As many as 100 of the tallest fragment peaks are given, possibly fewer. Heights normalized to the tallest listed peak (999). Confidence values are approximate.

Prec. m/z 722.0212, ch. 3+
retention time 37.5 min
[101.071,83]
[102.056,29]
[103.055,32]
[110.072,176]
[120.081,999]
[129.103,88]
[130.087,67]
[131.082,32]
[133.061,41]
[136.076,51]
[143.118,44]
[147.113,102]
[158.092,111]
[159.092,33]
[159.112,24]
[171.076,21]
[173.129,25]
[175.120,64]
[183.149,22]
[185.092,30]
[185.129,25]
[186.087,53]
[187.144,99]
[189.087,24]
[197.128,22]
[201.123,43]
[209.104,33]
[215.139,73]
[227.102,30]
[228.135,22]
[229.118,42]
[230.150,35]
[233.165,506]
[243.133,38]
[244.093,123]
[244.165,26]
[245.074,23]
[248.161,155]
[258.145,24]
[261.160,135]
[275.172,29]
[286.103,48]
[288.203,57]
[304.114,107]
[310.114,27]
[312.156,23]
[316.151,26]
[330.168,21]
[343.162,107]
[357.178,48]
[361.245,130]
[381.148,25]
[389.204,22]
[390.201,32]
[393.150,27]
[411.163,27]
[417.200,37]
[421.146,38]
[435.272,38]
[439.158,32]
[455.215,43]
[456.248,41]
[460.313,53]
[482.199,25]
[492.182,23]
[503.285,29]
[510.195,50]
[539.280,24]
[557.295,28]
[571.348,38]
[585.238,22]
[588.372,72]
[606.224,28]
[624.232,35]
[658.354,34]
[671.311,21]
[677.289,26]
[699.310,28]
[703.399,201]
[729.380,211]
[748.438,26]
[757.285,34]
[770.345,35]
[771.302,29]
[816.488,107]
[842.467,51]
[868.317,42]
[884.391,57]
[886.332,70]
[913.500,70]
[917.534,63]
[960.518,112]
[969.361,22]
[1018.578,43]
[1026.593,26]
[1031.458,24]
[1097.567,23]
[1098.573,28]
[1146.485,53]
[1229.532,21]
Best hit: FLEGDHANFDTTIDQVLTK [firm]
Modifications: none
Molecular formula: C96H146N24O33
Theoretical neutral mass: 2163.0484 Da
Error: -3.1 ppm
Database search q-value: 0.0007
From protein: DNA repair protein (A1507_07985, A0A177NMQ8)
Measured neutral mass: 2163.042 Da
Order taken from the database: F1-L2, G4-H6
Annotation: 147.11 (y1 +K), 248.16 (y2 +T), 361.25 (y3 +L), 460.31 (y4 +V), 588.37 (y5 +Q), 703.40 (y6 +D), 816.49 (y7 +I), 917.53 (y8 +T), 1018.58 (y9 +T), 261.16 (b2 +FL), 390.20 (b3 +E), 699.31 (b6 +GDH), 770.35 (b7 +A), 884.39 (b8 +N), 1031.46 (b9 +F), 1146.49 (b10 +D), 129.10 (y1-H2O), 130.09 (y1-NH3), 230.15 (y2-H2O), 571.35 (y5-NH3), 1229.53 (b11-H2O), 233.17 (a2), 671.31 (a6), 158.09 (internal-AN-CO), 186.09 (internal-AN), 187.14 (internal-TI-CO), 197.13 (internal-TI-H2O), 201.12 (internal-ID-CO), 209.10 (internal-HA), 215.14 (internal-TI), 228.14 (internal-QV), 229.12 (internal-ID), 243.13 (internal-LE), 244.09 (internal-DQ), 310.11 (internal-GDH), 312.16 (internal-TID-H2O), 330.17 (internal-TID), 343.16 (internal-DQV), 357.18 (internal-IDQ), 439.16 (internal-EGDH), 456.25 (internal-IDQV), 101.07 (imm Q), 102.06 (imm E), 110.07 (imm H), 120.08 (imm F)

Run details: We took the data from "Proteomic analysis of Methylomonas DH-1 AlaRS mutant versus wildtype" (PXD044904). The sample is from Methylomonas sp. Sample conditions: strain: DH-1; material: cells; medium: nitrate mineral salts medium with 20% methane. Protease: trypsin. Fragmentation was carried out by HCD, with Q Exactive Plus as the instrument.